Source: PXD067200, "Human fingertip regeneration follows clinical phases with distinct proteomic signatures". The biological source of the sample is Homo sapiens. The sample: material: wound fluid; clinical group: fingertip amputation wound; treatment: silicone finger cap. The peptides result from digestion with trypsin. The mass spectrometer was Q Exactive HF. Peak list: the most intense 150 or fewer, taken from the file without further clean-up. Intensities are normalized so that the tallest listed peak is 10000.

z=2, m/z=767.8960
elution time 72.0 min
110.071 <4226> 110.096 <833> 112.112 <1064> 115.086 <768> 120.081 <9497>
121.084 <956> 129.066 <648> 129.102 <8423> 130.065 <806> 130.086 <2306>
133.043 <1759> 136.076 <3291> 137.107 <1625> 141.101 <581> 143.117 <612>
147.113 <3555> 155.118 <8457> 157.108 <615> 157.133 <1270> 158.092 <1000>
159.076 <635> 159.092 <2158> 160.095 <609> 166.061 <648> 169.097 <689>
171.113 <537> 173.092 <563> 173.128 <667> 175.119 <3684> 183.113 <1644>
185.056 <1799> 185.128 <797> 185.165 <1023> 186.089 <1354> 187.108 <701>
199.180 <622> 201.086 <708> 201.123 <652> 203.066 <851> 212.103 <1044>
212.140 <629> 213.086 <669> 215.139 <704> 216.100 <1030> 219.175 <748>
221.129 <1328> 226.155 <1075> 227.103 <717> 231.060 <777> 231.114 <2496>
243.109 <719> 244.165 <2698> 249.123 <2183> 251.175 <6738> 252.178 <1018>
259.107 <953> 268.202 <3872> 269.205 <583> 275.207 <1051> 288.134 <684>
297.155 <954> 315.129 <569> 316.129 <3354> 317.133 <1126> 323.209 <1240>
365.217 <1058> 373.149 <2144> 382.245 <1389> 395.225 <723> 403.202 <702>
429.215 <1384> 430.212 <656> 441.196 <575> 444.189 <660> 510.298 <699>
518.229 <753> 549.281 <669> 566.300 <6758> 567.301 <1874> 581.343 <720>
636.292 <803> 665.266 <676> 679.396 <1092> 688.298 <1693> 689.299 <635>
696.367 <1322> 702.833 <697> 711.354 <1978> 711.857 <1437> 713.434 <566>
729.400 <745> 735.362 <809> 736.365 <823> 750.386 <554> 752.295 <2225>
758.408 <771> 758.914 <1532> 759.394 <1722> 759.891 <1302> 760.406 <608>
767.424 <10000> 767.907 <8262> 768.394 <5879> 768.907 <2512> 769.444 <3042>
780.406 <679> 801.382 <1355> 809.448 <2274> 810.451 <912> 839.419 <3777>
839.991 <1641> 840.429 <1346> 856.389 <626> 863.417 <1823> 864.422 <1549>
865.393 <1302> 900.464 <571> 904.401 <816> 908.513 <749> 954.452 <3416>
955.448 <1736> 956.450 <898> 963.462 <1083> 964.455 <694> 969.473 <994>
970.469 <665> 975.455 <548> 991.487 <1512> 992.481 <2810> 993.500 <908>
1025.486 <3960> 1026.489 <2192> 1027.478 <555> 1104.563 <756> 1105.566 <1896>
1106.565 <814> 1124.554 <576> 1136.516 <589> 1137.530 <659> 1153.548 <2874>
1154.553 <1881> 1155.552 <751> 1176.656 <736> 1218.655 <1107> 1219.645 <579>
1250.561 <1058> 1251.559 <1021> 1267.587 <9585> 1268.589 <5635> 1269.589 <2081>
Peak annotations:
112.112,a1
120.081,Imm-F
121.084,Imm-F isotope
133.043,Imm-C(cam)
157.108,y1-H2O
158.092,y1-NH3
175.119,y1
251.175,b2-NH3
252.178,b2-NH3 isotope
268.202,b2
269.205,b2 isotope
315.129,internal-QAD
365.217,b3-NH3
382.245,b3
510.298,b4
549.281,y4-NH3
566.300,y4
567.301,y4 isotope
581.343,b5
679.396,y5
696.367,b6
759.394,precursor-NH3 2+
759.891,precursor-NH3 2+ isotope
839.419,y6
840.429,y6 isotope
856.389,b7
954.452,y7
955.448,y7 isotope
956.450,y7 2nd isotope
969.473,b8
970.469,b8 isotope
1025.486,y8
1026.489,y8 isotope
1136.516,y9-NH3
1153.548,y9
1154.553,y9 isotope
1155.552,y9 2nd isotope
1250.561,y10-NH3
1251.559,y10-NH3 isotope
1267.587,y10
1268.589,y10 isotope
1269.589,y10 2nd isotope
Likeliest peptide: (+26)-IKNQADC(cam)IPFFR
Reliability: 75%
Alternatives: nothing close
Observed mass: 1533.777 Da